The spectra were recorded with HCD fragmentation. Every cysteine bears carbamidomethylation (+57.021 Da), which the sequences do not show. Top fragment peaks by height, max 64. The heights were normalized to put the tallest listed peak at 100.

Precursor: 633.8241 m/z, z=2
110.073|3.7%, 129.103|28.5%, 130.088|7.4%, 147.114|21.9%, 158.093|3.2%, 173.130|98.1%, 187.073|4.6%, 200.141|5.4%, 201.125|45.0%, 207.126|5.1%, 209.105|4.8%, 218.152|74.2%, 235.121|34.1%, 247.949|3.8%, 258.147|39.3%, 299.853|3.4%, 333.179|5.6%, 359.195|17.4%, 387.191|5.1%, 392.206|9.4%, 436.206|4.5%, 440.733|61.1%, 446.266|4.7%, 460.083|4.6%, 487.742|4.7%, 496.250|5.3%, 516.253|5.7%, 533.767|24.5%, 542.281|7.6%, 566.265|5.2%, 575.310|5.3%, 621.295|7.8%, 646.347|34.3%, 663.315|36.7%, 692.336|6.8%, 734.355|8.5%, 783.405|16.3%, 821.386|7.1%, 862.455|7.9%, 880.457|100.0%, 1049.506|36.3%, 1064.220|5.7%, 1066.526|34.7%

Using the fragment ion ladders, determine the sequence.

The precursor sits at m/z 633.8241 with charge 2+, so the neutral mass is 1265.634 Da.

y series, read from the C-terminus, starting from water plus a proton (19.018):
y1 147.114: +128.096 = K
y2 218.152: +71.038 = A
y3 333.179: +115.027 = D
y4 446.266: +113.087 = L/I
y5 575.310: +129.044 = E
y6 646.347: +71.037 = A
y7 783.405: +137.058 = H
y8 880.457: +97.052 = P
y? 1066.526: +186.069 = a gap consistent with W, or A + D, or E + G
Gap from the last y ion to MH+: 200.11 = a gap consistent with L/I + S, or T + V

The b ions, taken from the N-terminus, build up from a proton (1.007):
b2 201.125: +200.118 = a gap consistent with L/I + S, or T + V
b3 258.147: +57.022 = G
b4 387.191: +129.044 = E
b? 692.336: +305.145 = a gap, left open
b? 821.386: +129.050 = E
b? 1049.506: +228.120 = a gap consistent with D + L/I, or E + V
Gap between the last b ion and the whole peptide (MH+, less water): 199.12 = a gap consistent with A + K

That gives <gap 200.118>GEPHAELDAK; these steps do not settle the rest. Read L as L or I.

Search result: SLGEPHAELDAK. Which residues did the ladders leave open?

200.118 = SL (calculated 200.116)
Total: 1265.625 Da calculated, 1265.634 Da from the precursor.

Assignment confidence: 0.99
Fragment annotation: imm(H) 110.073, y1-H2O 129.103, y1-NH3 130.088, y1 147.114, a2 173.130, GE internal 187.073, y2-H2O 200.141, b2 201.125, PH-CO internal 207.126, HA internal 209.105, y2 218.152, PH internal 235.121, b3 258.147, y3 333.179, a4 359.195, b4 387.191, y7 2+ 392.206, y8 2+ 440.733, y4 446.266, y9-H2O 2+ 496.250, b10-H2O 2+ 516.253, y10 2+ 533.767, y5 575.310, y6 646.347, PHAELD internal 663.315, b7 692.336, y7 783.405, b8 821.386, y8-H2O 862.455, y8 880.457, b10 1049.506, y10 1066.526